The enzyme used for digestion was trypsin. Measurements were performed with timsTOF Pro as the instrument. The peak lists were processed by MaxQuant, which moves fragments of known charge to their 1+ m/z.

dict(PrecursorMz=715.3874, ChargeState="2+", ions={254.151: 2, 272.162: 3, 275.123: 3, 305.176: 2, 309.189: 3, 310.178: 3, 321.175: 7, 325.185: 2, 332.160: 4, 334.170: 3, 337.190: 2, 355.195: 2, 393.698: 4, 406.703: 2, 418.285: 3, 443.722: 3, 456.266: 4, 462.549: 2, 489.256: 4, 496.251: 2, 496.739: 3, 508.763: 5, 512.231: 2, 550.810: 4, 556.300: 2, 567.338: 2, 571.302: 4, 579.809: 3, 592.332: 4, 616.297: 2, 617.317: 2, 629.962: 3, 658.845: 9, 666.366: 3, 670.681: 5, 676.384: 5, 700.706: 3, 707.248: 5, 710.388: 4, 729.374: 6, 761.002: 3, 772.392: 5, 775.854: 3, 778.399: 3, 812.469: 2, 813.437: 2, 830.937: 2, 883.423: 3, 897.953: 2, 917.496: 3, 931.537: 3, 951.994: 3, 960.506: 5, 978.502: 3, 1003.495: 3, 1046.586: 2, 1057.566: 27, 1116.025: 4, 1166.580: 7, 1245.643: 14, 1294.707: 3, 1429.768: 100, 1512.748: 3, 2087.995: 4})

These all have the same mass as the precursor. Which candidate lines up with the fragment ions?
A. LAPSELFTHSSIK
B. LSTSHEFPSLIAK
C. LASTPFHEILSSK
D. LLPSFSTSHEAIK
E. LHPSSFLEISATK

Answer: C
Matched fragment ions of the b and y series: 2 for A, 1 for B, 11 for C, 1 for D and 2 for E.

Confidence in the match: 99%
Fragment assignments: {"b3-H2O": 254.15, "b3": 272.16, "y3": 321.18, "b4-H2O": 355.20, "y10-NH3++": 571.30, "y10++": 579.81, "b6": 617.32, "y12++": 658.85, "y6": 676.38, "y7": 813.44, "b8": 883.42, "y8": 960.51, "b9-H2O": 978.50, "y9": 1057.57, "y11": 1245.64, "precursor": 1429.77}